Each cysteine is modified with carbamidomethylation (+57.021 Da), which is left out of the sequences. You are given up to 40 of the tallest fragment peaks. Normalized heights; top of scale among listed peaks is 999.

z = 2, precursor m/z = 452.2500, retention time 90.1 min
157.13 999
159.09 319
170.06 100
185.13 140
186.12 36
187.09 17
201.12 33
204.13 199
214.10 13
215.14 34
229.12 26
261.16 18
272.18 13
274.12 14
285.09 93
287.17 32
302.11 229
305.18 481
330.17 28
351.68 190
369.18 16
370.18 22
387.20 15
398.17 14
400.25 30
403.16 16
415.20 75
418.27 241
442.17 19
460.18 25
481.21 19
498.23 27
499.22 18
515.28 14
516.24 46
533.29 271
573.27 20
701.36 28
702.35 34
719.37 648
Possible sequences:
* AIWDITGK (confidence 0.99)
PTMs: none
Elemental formula: C42H66N10O12
Intensity explained: 90%
Bond coverage: 5 of 7
Organism: Ruegeria pomeroyi
Observed mass: 902.485 Da
Residues whose order the peaks leave open: A1-I2, G7-K8
Fragment assignments:
- a2+, 157.13
- y6+, 719.37
- y3+, 305.18
- immonium W, 159.09
- y5+, 533.29
- y4+, 418.27
- internal-WD, 302.11
- y2+, 204.13
- y6-NH3++, 351.68
- b2+, 185.13
- internal-IWD, 415.20
- internal-WDIT, 516.24
- y2-H2O+, 186.12
- y6-NH3+, 702.35
- internal-IT, 215.14
- y4-NH3++, 201.12
- y3-H2O+, 287.17
- y4-H2O+, 400.25
- internal-DIT, 330.17
- y6-H2O+, 701.36
- internal-DI, 229.12
- y5-H2O+, 515.28
- internal-WD-CO, 274.12

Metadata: The study's record names Alteromonas macleodii and Ruegeria pomeroyi DSS-3. Experimental condition: strain: DSS-3; material: cells; medium: acetate. Enzyme: trypsin. Acquired on Orbitrap Fusion.